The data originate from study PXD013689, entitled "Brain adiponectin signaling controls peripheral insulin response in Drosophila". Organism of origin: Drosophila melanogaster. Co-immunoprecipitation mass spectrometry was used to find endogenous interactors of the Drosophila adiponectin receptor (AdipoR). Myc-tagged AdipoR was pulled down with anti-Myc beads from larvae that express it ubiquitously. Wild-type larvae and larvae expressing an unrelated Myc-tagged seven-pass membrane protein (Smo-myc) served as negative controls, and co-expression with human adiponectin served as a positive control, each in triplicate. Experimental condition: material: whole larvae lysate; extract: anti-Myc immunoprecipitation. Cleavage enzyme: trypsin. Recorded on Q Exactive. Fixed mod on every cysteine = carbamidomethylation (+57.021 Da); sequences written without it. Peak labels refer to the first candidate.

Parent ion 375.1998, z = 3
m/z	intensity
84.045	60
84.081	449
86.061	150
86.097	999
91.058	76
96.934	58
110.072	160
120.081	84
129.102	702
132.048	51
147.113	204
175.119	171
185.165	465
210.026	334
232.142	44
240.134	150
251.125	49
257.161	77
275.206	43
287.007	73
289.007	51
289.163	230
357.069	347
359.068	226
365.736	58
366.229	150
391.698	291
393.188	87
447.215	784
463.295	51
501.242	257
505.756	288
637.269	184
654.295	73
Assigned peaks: {"175.119": "y(1)", "232.142": "y(2)", "289.163": "y(3)", "501.242": "y(5)", "251.125": "y(5)^2", "654.295": "y(6)", "391.698": "y(7)^2", "505.756": "y(9)^2", "637.269": "y(6)-NH3", "447.215": "y(8)-H2O^2", "185.165": "a(2)", "84.045": "imm. E-H2O", "84.081": "imm. K-NH3", "86.097": "imm. L/I", "110.072": "imm. H"}
Peptide matches:
  LVEKH(ox)PDGGR (prob. 90%)
Molecular formula: C47H78N16O16 | Theoretical neutral mass: 1122.5782 Da | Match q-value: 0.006 | Organism: Drosophila melanogaster